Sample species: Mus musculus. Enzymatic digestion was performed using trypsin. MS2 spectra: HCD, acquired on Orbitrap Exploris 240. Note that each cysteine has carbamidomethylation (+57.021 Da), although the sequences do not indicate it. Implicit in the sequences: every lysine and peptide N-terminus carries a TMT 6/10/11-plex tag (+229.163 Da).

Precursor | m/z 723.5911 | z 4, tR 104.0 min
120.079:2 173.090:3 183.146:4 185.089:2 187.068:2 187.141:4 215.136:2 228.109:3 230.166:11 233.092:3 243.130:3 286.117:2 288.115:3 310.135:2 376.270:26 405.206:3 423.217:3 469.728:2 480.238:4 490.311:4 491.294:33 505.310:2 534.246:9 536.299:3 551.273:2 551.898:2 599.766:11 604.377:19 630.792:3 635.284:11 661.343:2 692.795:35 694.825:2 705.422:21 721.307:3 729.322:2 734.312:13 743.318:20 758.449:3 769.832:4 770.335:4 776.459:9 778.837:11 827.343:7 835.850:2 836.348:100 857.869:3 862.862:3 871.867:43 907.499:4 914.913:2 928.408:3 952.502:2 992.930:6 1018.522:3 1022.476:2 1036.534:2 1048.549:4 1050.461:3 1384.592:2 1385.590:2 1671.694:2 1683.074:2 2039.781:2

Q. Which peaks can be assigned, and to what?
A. 376.270 = y1, 491.294 = y2, 604.377 = y3, 705.422 = y4, 776.459 = y5, 907.499 = y6, 1036.534 = y7, 405.206 = b4^2, 469.728 = b5^2, 534.246 = b6^2, 599.766 = b7^2, 635.284 = b8^2, 1384.592 = b9, 692.795 = b9^2, 743.318 = b10^2, 778.837 = b11^2, 1671.694 = b12, 836.348 = b12^2, 871.867 = b13^2, 928.408 = b14^2, 992.930 = b15^2, 758.449 = y5-H2O, 1018.522 = y7-H2O, 661.343 = b3-NH3, 1050.461 = b6-NH3, 734.312 = b10-H2O^2, 769.832 = b11-H2O^2, 827.343 = b12-H2O^2, 862.862 = b13-H2O^2, 173.090 = internal-TA, 187.068 = internal-AD, 187.141 = internal-TL-CO, 215.136 = internal-TL, 243.130 = internal-IE, 288.115 = internal-ADT, 230.166 = cleaved tag, 770.335 = b11-H2O^2 M+1, 1385.590 = b9 M+1

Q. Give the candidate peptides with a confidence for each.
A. ERYMEEMADTADAIEMATLDK (near certain)

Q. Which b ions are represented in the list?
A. b4, b5, b6, b7, b8, b9, b10, b11, b12, b13, b14 and b15.

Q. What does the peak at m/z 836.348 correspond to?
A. The annotation at m/z 836.348 is b12^2, which stands for the first 12 residues (ERYMEEMADTAD), charge 2+.

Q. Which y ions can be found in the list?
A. y1, y2, y3, y4, y5, y6 and y7.

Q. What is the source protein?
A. Dynactin subunit 1 (Dctn1, O08788), residues 291 to 311.